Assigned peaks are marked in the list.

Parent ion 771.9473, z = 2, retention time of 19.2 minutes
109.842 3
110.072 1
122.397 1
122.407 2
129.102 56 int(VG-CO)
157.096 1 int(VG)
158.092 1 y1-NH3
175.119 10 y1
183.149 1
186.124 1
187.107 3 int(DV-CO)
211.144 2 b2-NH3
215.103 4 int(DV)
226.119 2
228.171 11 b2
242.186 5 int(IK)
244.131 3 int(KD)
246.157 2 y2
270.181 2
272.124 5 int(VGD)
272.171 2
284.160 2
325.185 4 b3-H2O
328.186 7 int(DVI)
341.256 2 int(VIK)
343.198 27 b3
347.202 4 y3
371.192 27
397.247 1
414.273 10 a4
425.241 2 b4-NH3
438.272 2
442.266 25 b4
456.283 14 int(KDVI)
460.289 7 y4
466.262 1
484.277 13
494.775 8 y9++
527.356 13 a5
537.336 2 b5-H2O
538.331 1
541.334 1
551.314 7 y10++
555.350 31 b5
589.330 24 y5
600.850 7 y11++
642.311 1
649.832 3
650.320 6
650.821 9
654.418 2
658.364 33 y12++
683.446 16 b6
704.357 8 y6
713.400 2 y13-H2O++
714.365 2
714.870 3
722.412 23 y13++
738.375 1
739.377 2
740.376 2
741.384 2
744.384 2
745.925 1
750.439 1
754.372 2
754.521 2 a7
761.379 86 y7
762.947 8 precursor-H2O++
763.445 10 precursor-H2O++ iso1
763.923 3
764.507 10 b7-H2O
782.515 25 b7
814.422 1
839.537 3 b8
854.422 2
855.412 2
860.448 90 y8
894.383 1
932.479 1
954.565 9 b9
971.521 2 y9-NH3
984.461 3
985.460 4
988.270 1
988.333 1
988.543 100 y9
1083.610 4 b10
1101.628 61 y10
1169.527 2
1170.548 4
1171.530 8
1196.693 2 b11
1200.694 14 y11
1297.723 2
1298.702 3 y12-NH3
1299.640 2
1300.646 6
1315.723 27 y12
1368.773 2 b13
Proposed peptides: {"VKDVIKVGDEITAR": 0.99}
Mods: none
Formula: C67H119N19O22
Calculated monoisotopic mass: 1541.8777 Da
Error: +1.5 ppm
Source protein: 30S ribosomal protein S1 (Amuc_0247, B2UME1)
Residues: 485-498
Neutral mass: 1541.880 Da
Residues the ladder does not order: none

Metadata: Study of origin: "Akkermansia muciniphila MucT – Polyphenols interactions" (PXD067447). Sample: Akkermansia muciniphila ATCC BAA-835. Experimental condition: strain: MucT (ATCC BAA-835); material: cells; medium: basal medium; treatment: vehicle control; time: 21 h. Protease for the digest: trypsin. How were the spectra acquired? On Orbitrap Exploris 480, using HCD.